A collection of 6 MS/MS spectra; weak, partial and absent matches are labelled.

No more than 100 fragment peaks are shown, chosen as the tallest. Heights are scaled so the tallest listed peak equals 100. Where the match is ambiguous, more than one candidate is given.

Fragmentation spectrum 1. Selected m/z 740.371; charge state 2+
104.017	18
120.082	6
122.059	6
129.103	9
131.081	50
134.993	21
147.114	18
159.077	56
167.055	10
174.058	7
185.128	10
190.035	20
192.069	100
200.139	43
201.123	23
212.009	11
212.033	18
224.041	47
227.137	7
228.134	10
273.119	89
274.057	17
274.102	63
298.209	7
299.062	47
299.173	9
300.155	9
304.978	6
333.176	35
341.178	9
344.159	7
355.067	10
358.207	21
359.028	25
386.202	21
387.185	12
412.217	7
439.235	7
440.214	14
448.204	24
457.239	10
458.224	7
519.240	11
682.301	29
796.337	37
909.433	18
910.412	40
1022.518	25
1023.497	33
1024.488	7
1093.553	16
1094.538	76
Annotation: y1 +K 147.114, y3 +GE 333.176, y4 +D 448.204, y5 +A 519.240, y6 +Y 682.301, y7 +N 796.337, y8 +I 909.433, y9 +L 1022.518, y10 +A 1093.553, b2 +SA 159.077, b3 +N[+0.9840] 274.102, b4 +I 387.185, b5 +A 458.224, y1-H2O 129.103, b5-H2O 440.214, a2 131.081, AN[+0.9840]I internal 300.155
Top hit: SAN[+0.9840]IALINYADGEK (confidence 0.35); else SANIALIN[+0.9840]YADGEK (confidence 0.25); else none of these (confidence 0.40)

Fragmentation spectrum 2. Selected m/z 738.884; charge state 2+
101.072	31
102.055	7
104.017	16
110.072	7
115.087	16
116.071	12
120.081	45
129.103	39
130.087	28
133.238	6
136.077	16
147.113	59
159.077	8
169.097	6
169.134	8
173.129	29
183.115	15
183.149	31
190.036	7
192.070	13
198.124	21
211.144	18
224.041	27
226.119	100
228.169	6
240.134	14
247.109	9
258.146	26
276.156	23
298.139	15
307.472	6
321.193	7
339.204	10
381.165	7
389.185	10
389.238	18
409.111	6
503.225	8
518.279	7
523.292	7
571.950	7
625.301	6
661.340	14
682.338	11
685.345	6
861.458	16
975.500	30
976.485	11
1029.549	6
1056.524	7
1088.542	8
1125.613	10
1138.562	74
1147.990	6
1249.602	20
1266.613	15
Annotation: y1 +K 147.113, y2 +E 276.156, y3 +L 389.238, y4 +E 518.279, y5 +E[+14.0157] 661.340, y7 +SL 861.458, y8 +N 975.500, y9 +Y 1138.562, y10 +Q 1266.613, y11++ +P 682.338, b2 +LP 211.144, b3 +Q 339.204, y1-H2O 129.103, y1-NH3 130.087, y2-H2O 258.146, y10-NH3 1249.602, y10-NH3++ 625.301, b3-H2O 321.193, a2 183.149, PQ-CO internal 198.124, PQ internal 226.119, PQY internal 389.185, PQYN internal 503.225, imm. Q 101.072, imm. E 102.055, imm. Y 136.077
Top hit: LPQYNSLE[+14.0157]ELEK (confidence 0.85); else LPQYNSLEE[+14.0157]LEK (confidence 0.05)
Calculated mass: 1475.7508 Da

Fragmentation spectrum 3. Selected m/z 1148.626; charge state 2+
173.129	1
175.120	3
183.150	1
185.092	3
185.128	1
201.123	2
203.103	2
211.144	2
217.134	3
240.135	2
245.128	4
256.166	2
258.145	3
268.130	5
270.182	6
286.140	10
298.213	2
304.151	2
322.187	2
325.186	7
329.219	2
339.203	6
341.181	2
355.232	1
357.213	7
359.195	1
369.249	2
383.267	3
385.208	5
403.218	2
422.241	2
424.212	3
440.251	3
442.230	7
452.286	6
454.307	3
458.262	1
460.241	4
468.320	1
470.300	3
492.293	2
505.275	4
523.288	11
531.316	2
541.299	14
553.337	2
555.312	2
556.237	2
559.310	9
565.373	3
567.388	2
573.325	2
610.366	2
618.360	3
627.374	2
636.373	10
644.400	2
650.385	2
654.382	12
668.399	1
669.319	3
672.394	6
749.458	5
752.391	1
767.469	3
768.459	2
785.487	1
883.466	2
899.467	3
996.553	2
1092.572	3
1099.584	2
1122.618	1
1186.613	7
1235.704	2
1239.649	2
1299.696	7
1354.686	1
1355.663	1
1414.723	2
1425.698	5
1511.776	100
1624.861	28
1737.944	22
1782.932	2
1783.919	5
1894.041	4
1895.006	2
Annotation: y1 +R 175.120, y6 752.391, y7 +F 899.467, y9 +SI 1099.584, y10 +S 1186.613, y11 +I 1299.696, y12 +D 1414.723, y13 +P 1511.776, y14 +I 1624.861, y15 +I 1737.944, y17 +GV 1894.041, b2 +TT 203.103, b3 +T 304.151, b4 +V 403.218, b5 +G 460.241, b6 +V 559.310, b7 +I 672.394, b2-H2O 185.092, b3-H2O 286.140, b4-H2O 385.208, b5-H2O 442.230, b6-H2O 541.299, b7-H2O 654.382, b8-H2O 767.469, a6 531.316, a7 644.400, TV-CO internal 173.129, IP-CO internal 183.150, LA internal 185.128, TV internal 201.123, IP internal 211.144, TVG-H2O internal 240.135, VGV internal 256.166, TVG internal 258.145, GVI internal 270.182, TVGV internal 357.213, TTVG internal 359.195, VGVI internal 369.249, GVII internal 383.267
Top hit: TTTVGVIIPDISSIFYSE[+14.0157]LAR (confidence 0.80); else none of these (confidence 0.20)

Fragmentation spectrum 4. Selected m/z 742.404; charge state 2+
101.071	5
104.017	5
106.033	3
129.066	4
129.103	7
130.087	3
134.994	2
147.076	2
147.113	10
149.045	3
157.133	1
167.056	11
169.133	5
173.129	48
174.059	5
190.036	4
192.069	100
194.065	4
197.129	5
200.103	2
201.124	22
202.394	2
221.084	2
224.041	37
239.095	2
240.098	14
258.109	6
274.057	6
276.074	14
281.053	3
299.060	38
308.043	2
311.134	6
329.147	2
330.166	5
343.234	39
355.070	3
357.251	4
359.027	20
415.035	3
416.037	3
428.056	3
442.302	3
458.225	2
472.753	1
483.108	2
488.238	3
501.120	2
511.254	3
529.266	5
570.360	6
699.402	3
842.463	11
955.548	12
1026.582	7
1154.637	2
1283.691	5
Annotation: y1 +K 147.113, y3 +PV 343.234, y4 +V 442.302, y6 +GA 570.360, y7 +E 699.402, y8 +E[+14.0157] 842.463, y9 +I 955.548, y10 +A 1026.582, y11 +Q 1154.637, y12 +E 1283.691, b2 +TV 201.124, b3 +E 330.166, b4 +Q 458.225, b5 +A 529.266, y1-H2O 129.103, y1-NH3 130.087, b5-H2O 511.254, a2 173.129, EGA-H2O internal 240.098, EGA internal 258.109, EQA-H2O internal 311.134, EQA internal 329.147, imm. Q 101.071
Top hit: TVEQAIE[+14.0157]EGAVPVK (confidence 0.85); else none of these (confidence 0.15)
Calculated mass: 1482.7930 Da

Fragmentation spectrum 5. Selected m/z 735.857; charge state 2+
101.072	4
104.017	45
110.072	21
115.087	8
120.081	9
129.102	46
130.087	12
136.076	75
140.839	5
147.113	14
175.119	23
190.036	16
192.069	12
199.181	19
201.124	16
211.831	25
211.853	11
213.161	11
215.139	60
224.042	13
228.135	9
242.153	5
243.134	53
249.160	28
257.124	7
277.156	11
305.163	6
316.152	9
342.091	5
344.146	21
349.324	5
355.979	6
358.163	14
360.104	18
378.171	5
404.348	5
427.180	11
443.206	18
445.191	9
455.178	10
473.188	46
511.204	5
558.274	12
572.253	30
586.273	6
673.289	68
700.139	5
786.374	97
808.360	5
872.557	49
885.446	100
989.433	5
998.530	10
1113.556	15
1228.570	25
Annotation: y1 +R 175.119, y4 +N[-17.0265]GN 443.206, y6 +TE 673.289, y7 +I 786.374, y8 +V 885.446, y9 +I 998.530, y10 +D 1113.556, y11 +D 1228.570, b2 +IE 243.134, b3 +D 358.163, b4 +D 473.188, b5 +I 586.273, b4-H2O 455.178, a2 215.139, a4 445.191, a5 558.274, IV internal 213.161, EDD-H2O internal 342.091, DDI internal 344.146, EDD internal 360.104
Top hit: IEDDIVITEN[-17.0265]GNR (confidence 0.35); else IEDDIVITENGN[-17.0265]R (confidence 0.35); else none of these (confidence 0.30)

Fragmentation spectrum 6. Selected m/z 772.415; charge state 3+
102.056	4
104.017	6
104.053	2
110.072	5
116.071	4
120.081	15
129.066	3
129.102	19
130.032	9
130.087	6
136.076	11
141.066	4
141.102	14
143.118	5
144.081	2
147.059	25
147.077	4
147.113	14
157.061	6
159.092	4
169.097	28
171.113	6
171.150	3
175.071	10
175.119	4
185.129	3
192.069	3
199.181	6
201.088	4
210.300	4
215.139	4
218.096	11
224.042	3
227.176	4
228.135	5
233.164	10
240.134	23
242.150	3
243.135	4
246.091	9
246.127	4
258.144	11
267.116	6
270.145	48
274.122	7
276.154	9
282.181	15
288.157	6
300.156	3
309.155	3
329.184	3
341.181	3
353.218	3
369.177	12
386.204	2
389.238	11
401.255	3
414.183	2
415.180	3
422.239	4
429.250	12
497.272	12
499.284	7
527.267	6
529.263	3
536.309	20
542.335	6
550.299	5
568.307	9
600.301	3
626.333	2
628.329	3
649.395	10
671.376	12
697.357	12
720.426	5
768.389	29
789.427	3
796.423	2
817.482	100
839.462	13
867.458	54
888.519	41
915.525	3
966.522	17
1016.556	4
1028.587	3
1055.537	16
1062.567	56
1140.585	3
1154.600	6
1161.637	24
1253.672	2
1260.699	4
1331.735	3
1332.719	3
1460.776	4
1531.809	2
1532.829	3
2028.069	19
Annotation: -
Top hit: no confident match

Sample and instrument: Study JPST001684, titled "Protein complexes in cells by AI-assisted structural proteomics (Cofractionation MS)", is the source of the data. The biological material was derived from Bacillus subtilis subsp. subtilis str. 168. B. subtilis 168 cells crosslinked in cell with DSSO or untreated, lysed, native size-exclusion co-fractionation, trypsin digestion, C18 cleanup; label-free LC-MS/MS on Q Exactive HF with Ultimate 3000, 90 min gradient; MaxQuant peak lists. The peptides result from digestion with trypsin.